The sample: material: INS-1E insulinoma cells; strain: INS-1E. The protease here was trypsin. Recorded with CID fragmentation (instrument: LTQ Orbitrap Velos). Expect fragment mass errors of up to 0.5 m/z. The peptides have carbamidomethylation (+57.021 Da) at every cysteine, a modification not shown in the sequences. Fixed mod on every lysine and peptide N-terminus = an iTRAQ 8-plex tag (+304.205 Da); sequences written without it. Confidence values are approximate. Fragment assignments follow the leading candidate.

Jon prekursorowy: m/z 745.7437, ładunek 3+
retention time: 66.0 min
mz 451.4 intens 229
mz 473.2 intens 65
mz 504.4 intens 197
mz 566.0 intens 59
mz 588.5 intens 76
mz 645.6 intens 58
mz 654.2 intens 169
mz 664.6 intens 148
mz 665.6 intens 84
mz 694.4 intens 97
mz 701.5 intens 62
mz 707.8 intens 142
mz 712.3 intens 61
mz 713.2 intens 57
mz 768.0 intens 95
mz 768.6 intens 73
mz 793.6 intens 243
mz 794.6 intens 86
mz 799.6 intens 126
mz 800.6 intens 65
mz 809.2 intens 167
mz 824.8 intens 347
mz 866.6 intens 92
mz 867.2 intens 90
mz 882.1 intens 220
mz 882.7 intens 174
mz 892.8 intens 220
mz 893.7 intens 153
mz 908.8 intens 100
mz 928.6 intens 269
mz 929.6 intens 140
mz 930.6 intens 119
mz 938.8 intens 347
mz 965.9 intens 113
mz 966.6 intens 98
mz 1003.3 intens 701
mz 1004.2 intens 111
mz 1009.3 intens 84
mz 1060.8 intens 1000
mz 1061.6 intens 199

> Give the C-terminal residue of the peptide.
The residue is proline (P).

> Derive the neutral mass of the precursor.
Using (m/z − 1.00728) × 3, the mass is 2234.209 Da.

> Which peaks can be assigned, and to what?
473.2 y4+ | 588.5 y5+ +D | 701.5 y6+ +L | 866.6 y12++ | 504.4 b3+ +GAA | 566.0 b6++ +PPK | 694.4 b8++ +QE | 768.0 b9++ +F | 824.8 b10++ +L | 882.1 b11++ +D | 938.8 b12++ +I | 1003.3 b13++ +E | 1060.8 b14++ +D

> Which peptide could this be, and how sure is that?
GAAPPKQEFLDIEDP
Estimated probability: 0.99
Could also be: nothing close